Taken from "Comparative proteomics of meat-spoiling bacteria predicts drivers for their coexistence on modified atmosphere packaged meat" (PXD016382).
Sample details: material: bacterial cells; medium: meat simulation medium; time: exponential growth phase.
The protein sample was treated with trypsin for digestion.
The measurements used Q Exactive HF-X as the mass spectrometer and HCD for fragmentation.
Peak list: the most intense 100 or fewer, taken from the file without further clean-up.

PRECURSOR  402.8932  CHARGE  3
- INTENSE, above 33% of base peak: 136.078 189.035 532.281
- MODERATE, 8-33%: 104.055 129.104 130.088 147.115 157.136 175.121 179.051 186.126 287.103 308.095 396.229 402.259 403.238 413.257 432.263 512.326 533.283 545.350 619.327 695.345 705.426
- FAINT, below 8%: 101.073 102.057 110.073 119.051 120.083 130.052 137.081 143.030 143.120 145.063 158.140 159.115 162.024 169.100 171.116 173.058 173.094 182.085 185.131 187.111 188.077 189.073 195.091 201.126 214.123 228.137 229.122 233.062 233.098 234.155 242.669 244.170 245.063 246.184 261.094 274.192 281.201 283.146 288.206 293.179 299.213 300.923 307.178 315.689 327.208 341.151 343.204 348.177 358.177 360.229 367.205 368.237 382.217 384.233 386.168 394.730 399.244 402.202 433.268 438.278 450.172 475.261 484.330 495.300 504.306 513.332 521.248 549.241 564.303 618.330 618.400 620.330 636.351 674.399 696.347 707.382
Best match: GKINVYGDNVK - secure
Modified residues: none | Elemental formula: C53H87N15O17 | Error: +14.3 ppm | Intensity explained: 44% | Bonds covered: 9 of 10 | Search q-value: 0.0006 | From protein: Uncharacterized protein (CKN69_07430, A0A2R7ZQK5) | Species: Carnobacterium divergens | Measured neutral mass: 1205.658 Da | Stretches of unproven order: G1-K2
Annotated peaks: 129.10 (y(1)-H2O), 130.09 (y(1)-NH3), 136.08 (immonium Y), 137.08 (immonium Y M+1), 147.12 (y(1)), 169.10 (b(2)-NH3), 186.13 (b(2)), 246.18 (y(2)), 281.20 (b(3)-H2O), 287.10 (int. GDN), 299.21 (b(3)), 327.21 (int. INV), 343.20 (y(3)-NH3), 348.18 (y(6)^2), 360.23 (y(3)), 396.23 (b(4)-NH3), 413.26 (b(4)), 475.26 (y(4)), 484.33 (a(5)), 495.30 (b(5)-NH3), 512.33 (b(5)), 513.33 (b(5) M+1), 532.28 (y(5)), 533.28 (y(5) M+1), 695.35 (y(6)), 696.35 (y(6) M+1)